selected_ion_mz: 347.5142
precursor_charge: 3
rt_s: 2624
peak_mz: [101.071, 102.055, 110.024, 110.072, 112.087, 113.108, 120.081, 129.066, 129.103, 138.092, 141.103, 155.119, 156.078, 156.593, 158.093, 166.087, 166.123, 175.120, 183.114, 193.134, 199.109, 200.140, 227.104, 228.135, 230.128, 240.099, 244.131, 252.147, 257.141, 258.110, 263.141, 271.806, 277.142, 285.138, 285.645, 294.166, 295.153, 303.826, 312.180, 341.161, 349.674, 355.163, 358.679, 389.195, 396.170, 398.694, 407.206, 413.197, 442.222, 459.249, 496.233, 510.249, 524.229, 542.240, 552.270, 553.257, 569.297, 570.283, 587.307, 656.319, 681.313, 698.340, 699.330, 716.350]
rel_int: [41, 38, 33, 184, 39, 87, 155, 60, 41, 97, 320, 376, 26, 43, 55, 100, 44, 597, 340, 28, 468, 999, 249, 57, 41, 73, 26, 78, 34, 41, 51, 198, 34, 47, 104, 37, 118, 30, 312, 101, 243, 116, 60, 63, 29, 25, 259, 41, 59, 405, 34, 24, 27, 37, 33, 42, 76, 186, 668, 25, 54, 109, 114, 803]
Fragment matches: Q immonium at 101.071, E immonium at 102.055, H immonium at 110.072, R-NH3 immonium at 112.087, F immonium at 120.081, y2²⁺ at 156.593, y1-NH3 at 158.093, y1 at 175.120, PE-CO internal at 199.109, a2 at 200.140, PE internal at 227.104, b2 at 228.135, y3²⁺ at 230.128, EQ-H2O internal at 240.099, FH-CO internal at 257.141, EQ internal at 258.110, y6³⁺ at 271.806, FH internal at 285.138, y4-NH3²⁺ at 285.645, y2-H2O at 294.166, y2-NH3 at 295.153, y2 at 312.180, y5-H2O²⁺ at 349.674, PEQ internal at 355.163, y5²⁺ at 358.679, y6-NH3²⁺ at 398.694, y6²⁺ at 407.206, QFH internal at 413.197, y3-NH3 at 442.222, y3 at 459.249, EQFH internal at 542.240, y4-H2O at 569.297, y4-NH3 at 570.283, y4 at 587.307, y5-H2O at 698.340, y5-NH3 at 699.330, y5 at 716.350
Candidate peptides:
#1 NLPEQFHR (prob. 0.99)
Mods: none | Theoretical neutral mass: 1039.5199 Da | Precursor error: +0.8 ppm | Intensity explained: 76% | Protein: NAD-dependent protein deacetylase sirtuin-1 (SIRT1, Q96EB6) | Location: 417-424 | Protein's organism: Homo sapiens | Specificity: one end was not made by the enzyme

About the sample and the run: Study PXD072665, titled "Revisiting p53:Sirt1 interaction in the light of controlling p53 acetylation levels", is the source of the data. The sample derives from Homo sapiens. Sample details: material: recombinant acetylated p53 with Sirt1; genotype: p53 wild type (tetrameric), acetylated by p300; treatment: Sirt1 deacetylation with NAD+; time: 0 min after Sirt1 addition; extract: ArgC digest. The fragmentation method was HCD.